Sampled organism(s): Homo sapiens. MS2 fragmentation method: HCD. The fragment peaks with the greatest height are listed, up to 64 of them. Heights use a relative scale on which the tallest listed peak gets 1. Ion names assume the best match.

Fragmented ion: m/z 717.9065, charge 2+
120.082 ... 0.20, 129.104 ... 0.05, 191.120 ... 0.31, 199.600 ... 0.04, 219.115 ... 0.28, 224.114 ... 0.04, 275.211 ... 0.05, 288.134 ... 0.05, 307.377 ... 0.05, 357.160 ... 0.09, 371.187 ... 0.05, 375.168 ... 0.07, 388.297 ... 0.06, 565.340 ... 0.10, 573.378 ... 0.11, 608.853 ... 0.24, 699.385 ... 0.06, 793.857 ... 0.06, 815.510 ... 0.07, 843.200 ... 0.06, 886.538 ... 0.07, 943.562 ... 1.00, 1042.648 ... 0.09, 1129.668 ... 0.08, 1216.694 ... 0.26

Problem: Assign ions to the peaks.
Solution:
120.08: F immonium
129.10: y1-H2O+
191.12: a2+
219.12: b2+
275.21: y2+
288.13: b3-H2O+
375.17: b4-H2O+
388.30: y3+
565.34: y11++
573.38: y5+
608.85: y12++
815.51: y7+
886.54: y8+
943.56: y9+
1042.65: y10+
1129.67: y11+
1216.69: y12+

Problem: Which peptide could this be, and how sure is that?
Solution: AFSSVGALEGQLKK [0.99]

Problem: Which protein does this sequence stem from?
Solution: Cathepsin K (CTSK, P43235), residues 141 to 154.

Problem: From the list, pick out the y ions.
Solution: y2, y3, y5, y7, y8, y9, y10, y11 and y12.

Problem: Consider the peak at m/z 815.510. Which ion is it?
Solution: The peak at m/z 815.510 comes from y7+, that is, the last 7 residues (LEGQLKK), charge 1+.